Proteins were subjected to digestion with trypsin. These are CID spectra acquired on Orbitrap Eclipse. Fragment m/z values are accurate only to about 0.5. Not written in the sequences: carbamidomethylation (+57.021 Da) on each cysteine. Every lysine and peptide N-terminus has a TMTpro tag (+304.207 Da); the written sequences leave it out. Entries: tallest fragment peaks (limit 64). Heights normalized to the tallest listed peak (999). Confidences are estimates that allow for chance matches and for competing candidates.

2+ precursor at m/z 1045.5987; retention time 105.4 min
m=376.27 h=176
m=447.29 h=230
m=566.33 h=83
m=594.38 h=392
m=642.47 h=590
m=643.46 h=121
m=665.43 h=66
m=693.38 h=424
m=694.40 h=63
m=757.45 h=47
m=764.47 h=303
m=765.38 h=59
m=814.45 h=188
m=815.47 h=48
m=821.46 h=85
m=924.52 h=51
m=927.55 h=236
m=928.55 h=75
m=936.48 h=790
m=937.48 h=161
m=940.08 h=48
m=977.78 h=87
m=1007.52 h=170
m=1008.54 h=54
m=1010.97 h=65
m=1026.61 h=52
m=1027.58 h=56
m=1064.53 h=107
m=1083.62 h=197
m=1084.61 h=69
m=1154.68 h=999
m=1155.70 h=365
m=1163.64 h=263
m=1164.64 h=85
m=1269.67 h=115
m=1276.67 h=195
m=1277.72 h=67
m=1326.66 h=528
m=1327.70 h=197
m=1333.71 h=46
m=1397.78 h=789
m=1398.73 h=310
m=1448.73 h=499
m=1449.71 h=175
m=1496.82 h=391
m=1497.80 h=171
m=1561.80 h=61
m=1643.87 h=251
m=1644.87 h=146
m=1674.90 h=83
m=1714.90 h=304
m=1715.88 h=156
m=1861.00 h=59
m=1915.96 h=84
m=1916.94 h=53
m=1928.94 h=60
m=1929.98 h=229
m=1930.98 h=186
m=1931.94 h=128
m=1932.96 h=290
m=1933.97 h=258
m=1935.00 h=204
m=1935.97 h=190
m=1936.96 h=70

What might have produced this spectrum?
  AAFVAGDAGVLGDLLQIR (0.99)

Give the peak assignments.
y5 642.47, y6 757.45, y7 814.45, y8 927.55, y9 1026.61, y10 1083.62, y11 1154.68, y12 1269.67, y13 1326.66, y14 1397.78, y15 1496.82, y16 1643.87, y17 1714.90, b1 376.27, b2 447.29, b3 594.38, b4 693.38, b5 764.47, b6 821.46, b7 936.48, b8 1007.52, b9 1064.53, b10 1163.64, b11 1276.67, b12 1333.71, b13 1448.73, b14 1561.80, b15 1674.90, b17 1915.96, a3 566.33, a4 665.43, y5 isotope 643.46, b4 isotope 694.40, b5 isotope 765.38, y7 isotope 815.47, y8 isotope 928.55, b7 isotope 937.48, y10 isotope 1084.61, y11 isotope 1155.70, b10 isotope 1164.64, b11 isotope 1277.72, y13 isotope 1327.70, y14 isotope 1398.73, b13 isotope 1449.71, y15 isotope 1497.80, y16 isotope 1644.87, y17 isotope 1715.88, b17 isotope 1916.94

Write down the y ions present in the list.
y5, y6, y7, y8, y9, y10, y11, y12, y13, y14, y15, y16 and y17.

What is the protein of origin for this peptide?
N-succinyl-L,L-diaminopimelate aminotransferase alternative (KY5_5242, A0A291QEM9), residues 233 to 250.

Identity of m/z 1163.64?
The m/z 1163.64 peak is b10, meaning the first 10 residues (AAFVAGDAGV), charge 1+.